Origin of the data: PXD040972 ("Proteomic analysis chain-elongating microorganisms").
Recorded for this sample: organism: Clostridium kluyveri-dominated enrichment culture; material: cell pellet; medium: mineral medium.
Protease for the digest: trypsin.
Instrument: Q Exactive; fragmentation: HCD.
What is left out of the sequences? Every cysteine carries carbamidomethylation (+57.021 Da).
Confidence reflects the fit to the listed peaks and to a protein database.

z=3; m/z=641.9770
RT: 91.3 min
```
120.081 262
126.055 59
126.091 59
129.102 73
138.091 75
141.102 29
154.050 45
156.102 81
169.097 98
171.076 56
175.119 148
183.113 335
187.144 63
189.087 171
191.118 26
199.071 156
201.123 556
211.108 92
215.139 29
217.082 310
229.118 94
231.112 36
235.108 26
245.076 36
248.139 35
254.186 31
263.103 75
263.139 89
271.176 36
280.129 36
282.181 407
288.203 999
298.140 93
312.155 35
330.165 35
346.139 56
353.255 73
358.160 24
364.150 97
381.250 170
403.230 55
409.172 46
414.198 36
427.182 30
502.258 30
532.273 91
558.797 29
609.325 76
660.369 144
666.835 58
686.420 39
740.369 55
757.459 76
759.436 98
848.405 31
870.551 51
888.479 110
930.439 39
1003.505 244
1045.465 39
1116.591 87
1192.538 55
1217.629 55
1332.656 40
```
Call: EVSEFDTLDEVKEDIR 99%
Formula: C82H130N20O33
Bond coverage: 13 of 15
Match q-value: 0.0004
Neutral mass: 1922.909 Da
Residues whose order the peaks leave open: E1-V2, S3-E4
Annotated peaks: 120.081 Imm-F, 175.119 y1, 187.144 TL-CO internal, 189.087 SE-CO internal, 199.071 SE-H2O internal, 201.123 a2, 211.108 b2-H2O, 215.139 TL internal, 217.082 SE internal, 229.118 b2, 235.108 FD-CO internal, 245.076 DE internal, 263.103 FD internal, 271.176 y2-NH3, 288.203 y2, 298.140 b3-H2O, 312.155 DTL-H2O internal, 330.165 DTL internal, 346.139 SEF-H2O internal, 358.160 LDE internal, 364.150 SEF internal, 403.230 y3, 427.182 b4-H2O, 502.258 y8++, 532.273 y4, 558.797 y9++, 609.325 y10++, 660.369 y5, 666.835 y11++, 740.369 y12++, 759.436 y6, 848.405 y14++, 888.479 y7, 1003.505 y8, 1116.591 y9, 1217.629 y10, 1332.656 y11